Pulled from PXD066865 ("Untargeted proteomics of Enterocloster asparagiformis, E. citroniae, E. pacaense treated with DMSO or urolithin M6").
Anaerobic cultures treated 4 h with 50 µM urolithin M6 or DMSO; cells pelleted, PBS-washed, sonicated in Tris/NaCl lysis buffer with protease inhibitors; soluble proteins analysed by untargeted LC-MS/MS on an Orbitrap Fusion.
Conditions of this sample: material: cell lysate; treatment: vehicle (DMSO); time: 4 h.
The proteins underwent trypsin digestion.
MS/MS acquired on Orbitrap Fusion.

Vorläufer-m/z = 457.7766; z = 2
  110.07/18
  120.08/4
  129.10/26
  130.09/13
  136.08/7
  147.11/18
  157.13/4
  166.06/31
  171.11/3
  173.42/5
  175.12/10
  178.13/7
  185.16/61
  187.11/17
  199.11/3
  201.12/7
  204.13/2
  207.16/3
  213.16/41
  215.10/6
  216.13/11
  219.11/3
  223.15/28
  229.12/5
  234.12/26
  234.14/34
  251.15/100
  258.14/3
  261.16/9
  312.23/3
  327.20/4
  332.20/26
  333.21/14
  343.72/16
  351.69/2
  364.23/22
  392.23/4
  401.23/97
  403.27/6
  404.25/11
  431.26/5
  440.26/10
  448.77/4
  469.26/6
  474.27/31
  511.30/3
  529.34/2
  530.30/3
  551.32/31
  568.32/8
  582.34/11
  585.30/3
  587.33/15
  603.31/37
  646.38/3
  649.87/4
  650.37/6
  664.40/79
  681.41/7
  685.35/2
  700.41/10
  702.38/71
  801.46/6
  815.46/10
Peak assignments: 147.11 y(1)+, 234.14 y(2)+, 333.21 y(3)+, 404.25 y(4)+, 551.32 y(5)+, 664.40 y(6)+, 801.46 y(7)+, 401.23 y(7)++, 251.15 b(2)+, 364.23 b(3)+, 511.30 b(4)+, 582.34 b(5)+, 681.41 b(6)+, 129.10 y(1)-H2O+, 130.09 y(1)-NH3+, 216.13 y(2)-H2O+, 392.23 y(7)-H2O++, 223.15 a(2)+, 448.77 prec-H2O++, 171.11 int. AV, 187.11 int. VS, 219.11 int. FA, 258.14 int. AVS, 261.16 int. LF, 332.20 int. LFA, 431.26 int. LFAV, 469.26 int. HLFA, 110.07 immonium H, 120.08 immonium F
What it could be:
- LHLFAVSK: very high, 99%
Modified residues: none
Molecular formula: C44H71N11O10
Mass error: +0.1 ppm
Matched intensity: 57%
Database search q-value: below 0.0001
Observed mass: 913.539 Da